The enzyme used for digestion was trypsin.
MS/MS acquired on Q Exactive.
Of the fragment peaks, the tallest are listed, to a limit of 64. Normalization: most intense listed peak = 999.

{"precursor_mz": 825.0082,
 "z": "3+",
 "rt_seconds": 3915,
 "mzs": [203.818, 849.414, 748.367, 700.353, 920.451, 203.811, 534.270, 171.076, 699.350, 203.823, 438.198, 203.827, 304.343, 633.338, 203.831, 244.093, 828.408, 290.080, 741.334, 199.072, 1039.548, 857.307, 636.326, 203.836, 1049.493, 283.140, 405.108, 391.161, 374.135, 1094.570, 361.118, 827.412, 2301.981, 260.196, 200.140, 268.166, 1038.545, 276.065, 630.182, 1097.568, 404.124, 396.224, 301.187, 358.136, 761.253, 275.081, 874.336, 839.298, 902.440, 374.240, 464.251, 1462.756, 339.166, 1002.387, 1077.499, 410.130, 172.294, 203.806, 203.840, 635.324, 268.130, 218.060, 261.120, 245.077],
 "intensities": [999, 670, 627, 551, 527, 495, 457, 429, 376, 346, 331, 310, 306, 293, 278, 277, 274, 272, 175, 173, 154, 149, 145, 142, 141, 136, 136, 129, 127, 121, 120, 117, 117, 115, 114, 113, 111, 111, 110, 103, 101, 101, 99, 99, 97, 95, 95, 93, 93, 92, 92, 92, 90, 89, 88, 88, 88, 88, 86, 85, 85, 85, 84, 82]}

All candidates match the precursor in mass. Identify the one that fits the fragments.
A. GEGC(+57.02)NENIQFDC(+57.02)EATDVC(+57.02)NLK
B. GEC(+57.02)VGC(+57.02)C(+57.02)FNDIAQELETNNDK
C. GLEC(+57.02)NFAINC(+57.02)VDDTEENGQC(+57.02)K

A, which is GEGC(+57.02)NENIQFDC(+57.02)EATDVC(+57.02)NLK. b and y ions matched: 13 for A, 0 for B and 0 for C.

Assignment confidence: 99%
Fragment assignments: b3 at 244.09 | y2 at 260.20 | int. NEN at 358.14 | int. C(+57.02)EA at 361.12 | y3 at 374.24 | int. QFD at 391.16 | b4 at 404.12 | int. DC(+57.02)E at 405.11 | y4 at 534.27 | b6-NH3 at 630.18 | y5 at 633.34 | y6 at 748.37 | b7 at 761.25 | y7 at 849.41 | b8-NH3 at 857.31 | b8 at 874.34 | y8-H2O at 902.44 | y8 at 920.45 | b9 at 1002.39 | y9 at 1049.49